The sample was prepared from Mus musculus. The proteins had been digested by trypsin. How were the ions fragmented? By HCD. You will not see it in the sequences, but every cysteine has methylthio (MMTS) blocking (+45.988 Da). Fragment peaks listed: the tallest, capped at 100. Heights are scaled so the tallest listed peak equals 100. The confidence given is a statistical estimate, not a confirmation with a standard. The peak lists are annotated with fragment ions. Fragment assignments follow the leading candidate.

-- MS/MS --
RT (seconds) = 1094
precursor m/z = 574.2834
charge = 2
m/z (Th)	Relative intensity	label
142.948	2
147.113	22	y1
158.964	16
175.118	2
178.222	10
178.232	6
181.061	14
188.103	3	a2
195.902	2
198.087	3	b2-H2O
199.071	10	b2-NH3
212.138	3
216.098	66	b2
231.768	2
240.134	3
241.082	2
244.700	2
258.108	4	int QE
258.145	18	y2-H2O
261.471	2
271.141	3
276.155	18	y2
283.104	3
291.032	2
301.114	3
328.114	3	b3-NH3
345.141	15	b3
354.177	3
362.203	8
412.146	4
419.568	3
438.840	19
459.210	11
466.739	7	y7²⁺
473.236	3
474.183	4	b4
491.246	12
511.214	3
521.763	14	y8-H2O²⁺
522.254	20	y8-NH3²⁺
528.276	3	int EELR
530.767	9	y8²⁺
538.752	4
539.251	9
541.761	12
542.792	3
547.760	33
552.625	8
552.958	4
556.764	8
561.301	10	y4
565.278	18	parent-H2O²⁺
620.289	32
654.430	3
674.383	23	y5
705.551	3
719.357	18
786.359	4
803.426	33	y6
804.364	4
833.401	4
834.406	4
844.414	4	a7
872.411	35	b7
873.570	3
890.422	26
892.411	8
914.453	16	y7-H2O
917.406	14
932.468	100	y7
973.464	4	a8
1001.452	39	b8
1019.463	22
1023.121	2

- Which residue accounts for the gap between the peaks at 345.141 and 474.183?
  Difference 129.042, in line with glutamate (E) (residue mass 129.043).

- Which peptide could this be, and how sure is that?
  {"SQEELREEK": "confident"}

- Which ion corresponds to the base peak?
  For m/z 932.468, the assignment is y7: the last 7 residues (EELREEK), charge 1+.

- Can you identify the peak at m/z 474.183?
  That peak, m/z 474.183, is b4: the first 4 residues (SQEE), charge 1+.

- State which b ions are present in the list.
  b2, b3, b4, b7 and b8.

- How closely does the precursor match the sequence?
  From the calculated m/z, 574.2831, an error of +0.5 ppm follows.